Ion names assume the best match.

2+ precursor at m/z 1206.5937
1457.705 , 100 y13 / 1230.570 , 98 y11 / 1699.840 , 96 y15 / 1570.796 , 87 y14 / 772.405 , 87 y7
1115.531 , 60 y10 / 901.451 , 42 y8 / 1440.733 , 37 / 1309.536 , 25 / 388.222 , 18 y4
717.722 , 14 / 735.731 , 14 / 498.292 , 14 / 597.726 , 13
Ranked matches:
- VYSSYLELNLDDVEPC[+71.0371]ISGPK | 0.40
- something else | 0.60
Observed mass: 2411.173 Da

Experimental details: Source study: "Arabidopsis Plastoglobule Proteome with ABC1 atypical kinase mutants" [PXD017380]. Organism(s): Arabidopsis thaliana. Experimental condition: strain: Col-0; time: 2.5 weeks growth; medium: soil, 16 hour photoperiod. The peptides result from digestion with trypsin. The instrument was Q Exactive.